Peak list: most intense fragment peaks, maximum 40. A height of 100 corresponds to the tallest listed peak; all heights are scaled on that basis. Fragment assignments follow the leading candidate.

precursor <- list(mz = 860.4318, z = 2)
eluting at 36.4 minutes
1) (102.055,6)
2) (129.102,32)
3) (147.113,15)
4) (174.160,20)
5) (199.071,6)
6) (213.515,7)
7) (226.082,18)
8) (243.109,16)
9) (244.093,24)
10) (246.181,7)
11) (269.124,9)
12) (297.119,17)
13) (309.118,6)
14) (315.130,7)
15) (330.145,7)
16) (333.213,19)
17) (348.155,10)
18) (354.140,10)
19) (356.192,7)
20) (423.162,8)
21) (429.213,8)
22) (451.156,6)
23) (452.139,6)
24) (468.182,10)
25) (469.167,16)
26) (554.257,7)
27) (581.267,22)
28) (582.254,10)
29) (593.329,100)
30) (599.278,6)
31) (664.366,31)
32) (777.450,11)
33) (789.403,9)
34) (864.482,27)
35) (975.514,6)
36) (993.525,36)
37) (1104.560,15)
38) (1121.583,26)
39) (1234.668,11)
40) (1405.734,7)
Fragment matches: 147.113 -> y1; 246.181 -> y2; 333.213 -> y3; 593.329 -> y5; 664.366 -> y6; 777.450 -> y7; 864.482 -> y8; 993.525 -> y9; 1121.583 -> y10; 1234.668 -> y11; 1405.734 -> y13; 244.093 -> b2; 315.130 -> b3; 599.278 -> b6; 129.102 -> y1-H2O; 975.514 -> y9-H2O; 1104.560 -> y10-NH3; 226.082 -> b2-H2O; 297.119 -> b3-H2O; 354.140 -> b4-H2O; 468.182 -> b5-H2O; 469.167 -> b5-NH3; 581.267 -> b6-H2O; 582.254 -> b6-NH3; 102.055 -> a1; 243.109 -> int(NAG); 330.145 -> int(PYS-H2O); 348.155 -> int(PYS); 356.192 -> int(NLQ)
Ranked matches:
* ENAGNLQESLAPYSVK, probability 0.99
PTMs: none
Monoisotopic mass: 1718.8475 Da
Share of listed intensity explained: 85%
Cleavages seen: 12 of 15
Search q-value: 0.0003
Order not fixed by the main ion series: E1-N2, G4-N5, P12-Y13

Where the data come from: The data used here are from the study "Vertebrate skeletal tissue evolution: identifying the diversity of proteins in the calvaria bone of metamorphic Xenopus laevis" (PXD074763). Organism: Xenopus laevis. Sample details: material: calvaria bone (frontoparietal); time: stage NF60 (metamorphic tadpole). The proteins underwent trypsin digestion. Spectra from Q Exactive HF-X, fragmentation method HCD.